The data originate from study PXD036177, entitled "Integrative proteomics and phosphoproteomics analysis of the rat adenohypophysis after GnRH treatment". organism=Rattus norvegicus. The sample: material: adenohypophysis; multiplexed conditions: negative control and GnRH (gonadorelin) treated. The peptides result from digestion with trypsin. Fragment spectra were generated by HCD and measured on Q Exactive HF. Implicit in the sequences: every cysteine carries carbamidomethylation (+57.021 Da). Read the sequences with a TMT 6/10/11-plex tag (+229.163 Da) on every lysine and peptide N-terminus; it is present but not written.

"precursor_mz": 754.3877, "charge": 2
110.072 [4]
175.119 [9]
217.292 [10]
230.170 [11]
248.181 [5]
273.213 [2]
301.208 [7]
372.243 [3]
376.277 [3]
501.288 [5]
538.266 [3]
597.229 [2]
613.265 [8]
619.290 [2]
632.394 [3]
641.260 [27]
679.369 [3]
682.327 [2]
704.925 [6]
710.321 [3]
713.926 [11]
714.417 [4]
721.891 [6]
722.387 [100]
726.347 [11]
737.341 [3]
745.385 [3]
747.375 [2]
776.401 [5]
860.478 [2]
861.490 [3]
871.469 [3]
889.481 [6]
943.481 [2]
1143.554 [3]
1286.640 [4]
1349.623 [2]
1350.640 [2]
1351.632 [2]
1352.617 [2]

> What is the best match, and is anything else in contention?
1. AAETSSIPAM(+15.99)ER | 0.99

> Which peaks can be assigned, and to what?
- 175.12: y1
- 230.17: whole tag
- 273.21: a1
- 301.21: b1
- 372.24: b2
- 501.29: b3
- 619.29: y5
- 722.39: prec-CH4SO(2+)
- 745.39: prec-H2O(2+)
- 776.40: b6
- 861.49: a7
- 871.47: b7-H2O
- 889.48: b7
- 943.48: y9-CH4SO

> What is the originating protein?
Acyl-CoA dehydrogenase family, member 10 (Acad10, A0ABZ3NNP8), residues 431 to 442 (shared; other genes: 1).

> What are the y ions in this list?
y1 and y5.